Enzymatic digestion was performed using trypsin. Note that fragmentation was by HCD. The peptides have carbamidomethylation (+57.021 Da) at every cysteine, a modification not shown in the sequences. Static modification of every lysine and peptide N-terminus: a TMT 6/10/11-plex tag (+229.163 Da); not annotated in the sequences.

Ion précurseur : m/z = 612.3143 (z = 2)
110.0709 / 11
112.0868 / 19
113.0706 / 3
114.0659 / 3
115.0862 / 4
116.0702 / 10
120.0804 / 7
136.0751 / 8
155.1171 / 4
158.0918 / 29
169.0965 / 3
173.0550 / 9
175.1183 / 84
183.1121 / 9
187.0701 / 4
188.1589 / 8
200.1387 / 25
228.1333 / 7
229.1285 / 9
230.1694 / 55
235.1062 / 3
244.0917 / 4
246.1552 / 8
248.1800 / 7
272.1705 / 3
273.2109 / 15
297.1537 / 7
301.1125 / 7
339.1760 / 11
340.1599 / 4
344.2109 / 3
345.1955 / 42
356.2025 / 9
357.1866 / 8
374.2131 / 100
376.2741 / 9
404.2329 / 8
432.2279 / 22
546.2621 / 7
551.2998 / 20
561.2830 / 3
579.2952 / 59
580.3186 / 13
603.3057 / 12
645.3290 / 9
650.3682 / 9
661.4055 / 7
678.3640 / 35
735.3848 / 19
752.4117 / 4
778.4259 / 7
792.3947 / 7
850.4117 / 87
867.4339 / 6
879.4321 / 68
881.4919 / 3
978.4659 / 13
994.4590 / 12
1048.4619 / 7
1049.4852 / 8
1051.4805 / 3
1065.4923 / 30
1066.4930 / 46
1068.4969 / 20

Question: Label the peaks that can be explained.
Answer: {"immonium R-NH3": 112.09, "immonium F": 120.08, "y1-NH3": 158.09, "int(GD)": 173.06, "y1": 175.12, "y2-NH3": 229.13, "whole tag": 230.17, "int(SF)": 235.11, "int(DQ)": 244.09, "y2": 246.16, "int(GDQ)": 301.11, "b1": 345.20, "y3-H2O": 356.20, "y3-NH3": 357.19, "y3": 374.21, "a2": 404.23, "b2": 432.23, "y5": 546.26, "a3": 551.30, "b3-H2O": 561.28, "b3": 579.30, "p-H2O^2": 603.31, "y6": 645.33, "a4": 650.37, "b4": 678.36, "b5": 735.38, "y7": 792.39, "b6": 850.41, "y8": 879.43, "b7": 978.47}

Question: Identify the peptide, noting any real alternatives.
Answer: {"DSFVGDQAR": 0.99}